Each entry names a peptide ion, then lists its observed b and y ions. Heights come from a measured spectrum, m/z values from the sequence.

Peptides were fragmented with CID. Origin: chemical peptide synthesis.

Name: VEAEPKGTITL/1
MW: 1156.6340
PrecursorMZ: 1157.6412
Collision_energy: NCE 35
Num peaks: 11
429.1980 2 b4
632.3978 3 y6
654.3457 4 b6
711.3672 19 b7
729.4505 100 y7
812.4149 20 b8
858.4931 5 y8
925.4989 42 b9
929.5302 26 y9
1026.5466 15 b10
1058.5729 2 y10

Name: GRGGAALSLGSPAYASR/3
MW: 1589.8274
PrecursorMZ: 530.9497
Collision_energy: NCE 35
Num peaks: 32
175.1190 2 y1
262.1510 8 y2
292.1692 5 b7++
328.1728 1 b4
333.1881 75 y3
335.6852 18 b8++
376.1903 23 y7++
392.2272 91 b9++
399.2099 4 b5
404.7010 7 y8++
420.7379 43 b10++
461.2431 15 y9++
464.2540 83 b11++
470.2470 7 b6
496.2514 54 y4
504.7591 16 y10++
512.7803 17 b12++
548.2989 9 b13++
567.2885 12 y5
583.3311 26 b7
629.8306 5 b14++
664.3413 93 y6
665.3491 48 b15++
670.3631 42 b8
689.3597 1 y15++
708.8651 4 b16++
751.3734 33 y7
783.4471 19 b9
808.3948 100 y8
840.4686 11 b10
921.4789 3 y9
927.5007 16 b11

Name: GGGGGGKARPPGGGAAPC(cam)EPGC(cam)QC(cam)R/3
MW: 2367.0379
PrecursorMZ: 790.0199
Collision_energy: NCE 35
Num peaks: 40
286.1146 3 b5
312.1230 1 y4++
335.1496 3 y2
389.1602 10 y6++
453.6815 3 y7++
463.2082 4 y3
471.2310 5 b7
532.2732 8 b14++
542.2681 4 b8
567.7917 13 b15++
582.2231 74 y9++
603.3104 71 b16++
617.7417 6 y10++
623.2388 4 y4
651.8367 6 b17++
680.2603 7 y5
681.7710 7 y12++
698.3693 17 b9
710.2817 3 y13++
731.8521 10 b18++
777.3130 100 y6
835.8452 31 y16++
873.4105 2 b21++
906.3557 20 y7
913.8958 11 y17++
949.4962 51 b12
953.4258 4 b22++
1013.4619 8 y19++
1041.9725 7 y20++
1063.5392 1 b14
1066.3864 11 y8
1070.4833 8 y21++
1097.4703 3 b24++
1127.5048 2 y23++
1134.5763 9 b15
1163.4391 80 y9
1205.6134 58 b16
1234.4762 3 y10
1362.5348 2 y12
1591.7394 3 b19

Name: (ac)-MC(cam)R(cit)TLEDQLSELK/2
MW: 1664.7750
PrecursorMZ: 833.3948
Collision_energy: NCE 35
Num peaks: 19
260.1969 18 y2
334.0890 16 b2
389.2395 26 y3
416.7242 3 y7++
476.2715 44 y4
588.3113 4 y10++
589.3555 19 y5
592.2218 7 b4
705.3058 30 b5
717.4141 33 y6
746.8692 26 y12++
961.4836 61 y8
1074.5677 28 y9
1077.4340 7 b8
1175.6154 19 y10
1190.5181 100 b9
1277.5500 13 b10
1332.7006 6 y11
1519.6768 21 b12

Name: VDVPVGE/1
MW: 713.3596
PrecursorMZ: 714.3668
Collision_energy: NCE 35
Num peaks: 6
314.1711 2 b3
401.2031 100 y4
411.2238 5 b4
500.2715 9 y5
510.2922 11 b5
567.3137 13 b6

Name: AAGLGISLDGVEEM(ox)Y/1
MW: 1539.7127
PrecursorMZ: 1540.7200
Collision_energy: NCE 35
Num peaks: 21
458.1591 2 y3
483.2926 4 b6
570.3246 3 b7
587.2018 7 y4
683.4086 5 b8
686.2701 2 y5
743.2916 19 y6
798.4356 34 b9
855.4570 7 b10
858.3186 30 y7
954.5255 44 b11
971.4026 31 y8
1058.4347 96 y9
1083.5681 35 b12
1171.5187 17 y10
1212.6107 52 b13
1228.5402 55 y11
1341.6243 60 y12
1359.6461 63 b14
1398.6458 100 y13
1469.6829 6 y14

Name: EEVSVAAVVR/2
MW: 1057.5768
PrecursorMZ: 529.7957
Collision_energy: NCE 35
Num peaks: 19
175.1190 8 y1
259.0925 7 b2
274.1874 42 y2
351.2189 1 y7++
358.1609 5 b3
373.2558 34 y3
400.7531 9 y8++
444.2929 40 y4
445.1929 7 b4
465.2744 1 y9++
515.3300 100 y5
544.2613 3 b5
614.3984 16 y6
615.2985 6 b6
686.3356 2 b7
701.4304 32 y7
785.4039 2 b8
800.4988 15 y8
884.4724 2 b9

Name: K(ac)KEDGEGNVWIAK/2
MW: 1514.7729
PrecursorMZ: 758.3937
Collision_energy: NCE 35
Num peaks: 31
218.1499 4 y2
299.2078 31 b2
331.2340 13 y3
393.6851 2 b7++
428.2504 21 b3
450.7065 2 b8++
500.2407 4 b9++
517.3133 36 y4
543.2773 46 b4
544.7722 3 y10++
593.2804 16 b10++
600.2988 6 b5
609.2935 1 y11++
616.3817 11 y5
649.8224 9 b11++
673.3409 26 y12++
685.3409 11 b12++
729.3414 28 b6
730.4246 16 y6
786.3629 6 b7
787.4461 43 y7
900.4058 11 b8
916.4887 16 y8
973.5101 77 y9
999.4742 38 b9
1088.5371 51 y10
1185.5535 32 b10
1217.5797 100 y11
1298.6376 52 b11
1345.6747 4 y12
1369.6747 23 b12